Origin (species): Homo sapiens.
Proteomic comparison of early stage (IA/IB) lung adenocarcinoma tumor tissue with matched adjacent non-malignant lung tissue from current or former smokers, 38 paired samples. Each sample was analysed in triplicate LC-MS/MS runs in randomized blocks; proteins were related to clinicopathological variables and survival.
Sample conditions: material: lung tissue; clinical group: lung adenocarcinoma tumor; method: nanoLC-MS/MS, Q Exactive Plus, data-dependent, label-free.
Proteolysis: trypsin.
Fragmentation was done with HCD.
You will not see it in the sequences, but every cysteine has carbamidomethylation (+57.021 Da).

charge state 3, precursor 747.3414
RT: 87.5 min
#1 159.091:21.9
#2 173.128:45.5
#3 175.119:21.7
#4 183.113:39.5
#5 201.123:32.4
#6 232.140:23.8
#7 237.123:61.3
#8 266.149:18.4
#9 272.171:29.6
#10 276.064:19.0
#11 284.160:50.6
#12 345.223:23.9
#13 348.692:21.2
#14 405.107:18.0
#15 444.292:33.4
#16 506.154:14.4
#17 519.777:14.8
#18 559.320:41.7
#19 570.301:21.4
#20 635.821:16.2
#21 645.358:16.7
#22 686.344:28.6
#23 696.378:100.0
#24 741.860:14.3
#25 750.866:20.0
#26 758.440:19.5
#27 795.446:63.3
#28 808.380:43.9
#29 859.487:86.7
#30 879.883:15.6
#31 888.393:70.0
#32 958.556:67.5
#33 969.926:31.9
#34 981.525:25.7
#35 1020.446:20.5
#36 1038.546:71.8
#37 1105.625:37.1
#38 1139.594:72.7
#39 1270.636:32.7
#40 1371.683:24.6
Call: VTTYCN(+0.98)ETMTGWVHDVLGR 99%
Modified residues: deamidation on N6; Theoretical neutral mass: 2239.0038 Da; Protein match: Dipeptidyl peptidase 1 (CTSC, P53634); Residues: 114-132; Organism: Homo sapiens
Interpreted peaks: 159.091 is imm. W | 173.128 is a2 | 175.119 is y1 | 183.113 is b2-H2O | 201.123 is b2 | 232.140 is y2 | 276.064 is CN(+0.98) internal | 284.160 is b3-H2O | 345.223 is y3 | 348.692 is y6²⁺ | 405.107 is CN(+0.98)E internal | 444.292 is y4 | 506.154 is CN(+0.98)ET internal | 519.777 is y9²⁺ | 559.320 is y5 | 570.301 is y10²⁺ | 635.821 is y11²⁺ | 686.344 is y12²⁺ | 696.378 is y6 | 741.860 is y13-H2O²⁺ | 750.866 is y13²⁺ | 795.446 is y7 | 808.380 is y14²⁺ | 879.883 is y15-NH3²⁺ | 888.393 is y15²⁺ | 969.926 is y16²⁺ | 981.525 is y8 | 1020.446 is y17²⁺ | 1038.546 is y9 | 1139.594 is y10 | 1270.636 is y11 | 1371.683 is y12